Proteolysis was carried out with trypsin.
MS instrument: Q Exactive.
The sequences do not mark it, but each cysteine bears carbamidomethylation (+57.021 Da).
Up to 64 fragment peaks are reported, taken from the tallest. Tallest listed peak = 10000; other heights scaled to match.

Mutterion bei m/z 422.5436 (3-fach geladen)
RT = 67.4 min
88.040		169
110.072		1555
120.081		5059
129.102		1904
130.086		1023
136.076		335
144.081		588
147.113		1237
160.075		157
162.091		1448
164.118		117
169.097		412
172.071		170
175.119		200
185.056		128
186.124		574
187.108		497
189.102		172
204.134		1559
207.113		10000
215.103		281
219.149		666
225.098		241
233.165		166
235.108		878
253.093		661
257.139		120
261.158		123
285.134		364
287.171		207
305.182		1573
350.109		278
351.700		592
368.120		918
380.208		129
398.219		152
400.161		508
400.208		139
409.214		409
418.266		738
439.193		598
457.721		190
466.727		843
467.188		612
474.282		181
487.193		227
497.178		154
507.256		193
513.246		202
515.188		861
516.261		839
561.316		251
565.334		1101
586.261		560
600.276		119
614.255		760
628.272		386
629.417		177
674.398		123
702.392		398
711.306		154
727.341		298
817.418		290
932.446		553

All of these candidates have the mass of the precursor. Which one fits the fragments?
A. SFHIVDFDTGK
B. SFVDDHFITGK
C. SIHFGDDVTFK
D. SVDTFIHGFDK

SFVDDHFITGK, listed as B. Count of matched b and y ions: 5 for A, 13 for B, 1 for C and 3 for D.

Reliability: 0.99
Peaks accounted for:
y1 147.113
y2 204.134
y3 305.182
y4 418.266
y5 565.334
y6 702.392
y6 2+ 351.700
y7 817.418
y7 2+ 409.214
y8 932.446
y8 2+ 466.727
y9 2+ 516.261
b2 235.108
y1-H2O 129.102
y1-NH3 130.086
y2-H2O 186.124
y2-NH3 187.108
y3-H2O 287.171
y7-H2O 2+ 400.208
y8-H2O 2+ 457.721
y9-H2O 2+ 507.256
a2 207.113
int. VD 215.103
int. DH-CO 225.098
int. FI-CO 233.165
int. DH 253.093
int. HF-CO 257.139
int. FI 261.158
int. HF 285.134
int. DDH 368.120
int. HFI 398.219
int. DHF 400.161
int. VDDH 467.188
int. DHFI 513.246
int. DDHF 515.188
D immonium 88.040
H immonium 110.072
F immonium 120.081